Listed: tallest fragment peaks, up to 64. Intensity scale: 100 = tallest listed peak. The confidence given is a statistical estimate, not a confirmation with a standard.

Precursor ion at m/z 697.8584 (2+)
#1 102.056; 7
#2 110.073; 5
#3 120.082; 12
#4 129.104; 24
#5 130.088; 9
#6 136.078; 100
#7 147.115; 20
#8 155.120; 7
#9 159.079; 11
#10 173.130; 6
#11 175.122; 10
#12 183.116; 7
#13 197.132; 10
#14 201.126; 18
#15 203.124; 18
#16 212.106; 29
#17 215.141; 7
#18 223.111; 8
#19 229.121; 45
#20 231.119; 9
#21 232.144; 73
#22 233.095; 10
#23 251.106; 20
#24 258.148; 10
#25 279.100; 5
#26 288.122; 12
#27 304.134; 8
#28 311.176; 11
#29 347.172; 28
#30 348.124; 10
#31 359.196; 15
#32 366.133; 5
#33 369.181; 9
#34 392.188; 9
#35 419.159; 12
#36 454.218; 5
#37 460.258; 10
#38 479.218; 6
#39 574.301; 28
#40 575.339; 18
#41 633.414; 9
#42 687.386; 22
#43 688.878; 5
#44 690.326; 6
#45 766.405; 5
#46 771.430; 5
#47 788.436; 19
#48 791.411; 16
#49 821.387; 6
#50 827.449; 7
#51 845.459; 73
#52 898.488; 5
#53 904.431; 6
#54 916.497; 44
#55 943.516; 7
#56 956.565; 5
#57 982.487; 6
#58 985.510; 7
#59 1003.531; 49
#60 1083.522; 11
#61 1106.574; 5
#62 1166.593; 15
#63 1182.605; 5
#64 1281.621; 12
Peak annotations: 175.122 (y1); 232.144 (y2); 347.172 (y3); 460.258 (y4); 574.301 (y5); 687.386 (y6); 788.436 (y7); 845.459 (y8); 916.497 (y9); 1003.531 (y10); 1166.593 (y11); 1281.621 (y12); 229.121 (b2); 392.188 (b3); 479.218 (b4); 827.449 (y8-H2O); 898.488 (y9-H2O); 985.510 (y10-H2O); 201.126 (a2); 159.079 (internal SA); 197.132 (internal TI-H2O); 215.141 (internal TI); 223.111 (internal YS-CO); 233.095 (internal YS-H2O); 251.106 (internal YS); 279.100 (internal DY); 348.124 (internal DYS-H2O); 366.133 (internal DYS); 136.078 (Imm-Y)
Rank 1: IDYSAGTINLN[Deamidated]GR [confident, 99%]
Modified residues: deamidation on N11 | Formula: C59H95N17O22 | Monoisotopic mass: 1393.6838 Da | Error: +13.2 ppm | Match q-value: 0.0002 | Protein match: Fructose-1,6-bisphosphatase class 3 (fbp, A0AAW9K4C8) | Position in protein: 341-353 | Taxon: Carnobacterium maltaromaticum | Observed mass: 1393.702 Da

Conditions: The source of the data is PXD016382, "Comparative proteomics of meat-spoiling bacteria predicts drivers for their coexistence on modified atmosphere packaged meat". Conditions of this sample: material: bacterial cells; medium: meat simulation medium; time: exponential growth phase. The peptides result from digestion with trypsin. Fragmentation by HCD; spectra measured on Q Exactive HF-X.